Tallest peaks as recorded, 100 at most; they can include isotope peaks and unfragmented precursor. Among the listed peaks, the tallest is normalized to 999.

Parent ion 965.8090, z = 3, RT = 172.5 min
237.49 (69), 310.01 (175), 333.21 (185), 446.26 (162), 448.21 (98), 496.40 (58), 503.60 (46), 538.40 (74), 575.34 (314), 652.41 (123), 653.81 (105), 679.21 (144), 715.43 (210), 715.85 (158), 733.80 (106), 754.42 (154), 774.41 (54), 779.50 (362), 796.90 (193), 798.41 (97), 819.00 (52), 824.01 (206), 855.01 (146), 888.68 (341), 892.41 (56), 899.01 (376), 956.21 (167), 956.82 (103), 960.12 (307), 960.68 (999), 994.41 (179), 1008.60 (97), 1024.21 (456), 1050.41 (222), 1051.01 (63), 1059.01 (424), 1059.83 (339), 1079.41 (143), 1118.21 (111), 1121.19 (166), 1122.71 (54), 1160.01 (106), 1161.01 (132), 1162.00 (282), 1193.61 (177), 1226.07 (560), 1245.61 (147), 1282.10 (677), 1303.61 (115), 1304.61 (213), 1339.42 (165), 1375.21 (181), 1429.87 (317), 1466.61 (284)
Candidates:
1. MAAMNQGDDKLQYPVINNLGFEIWK (probable)
Formula: C130H199N33O38S2; Precursor mass error: -1.5 ppm; Matched intensity: 45%; Backbone bonds with an ion: 10 of 24; Protein's organism: Desulfococcus multivorans; Measured neutral mass: 2894.405 Da; Order taken from the database: M1-Q12, P14-I16, G20-F21
Annotation:
  1282.10 b23^2
  1226.07 b22^2
  1059.01 b19^2
  779.50 y6
  888.68 b16^2
  1429.87 y12
  575.34 y4
  960.12 precursor-18^3
  1466.61 b13
  715.43 y12^2
  796.90 y13^2
  333.21 y2
  1375.21 b24^2
  446.26 y3
  1161.01 b21^2
  652.41 b12^2
  1303.61 b12
  733.80 b13^2
  892.41 y7
  503.60 y8^2

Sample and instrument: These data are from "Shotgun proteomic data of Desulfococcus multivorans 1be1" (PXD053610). Taxon: Desulfococcus multivorans DSM 2059. The sample: strain: 1be1 (DSM 2059); material: cells; extract: whole-cell lysate, tryptic digest (soluble proteins, shotgun). Digestion protease: trypsin. The spectra were recorded on Bruker Daltonics amaZon series. Fragment m/z values are accurate only to about 0.5.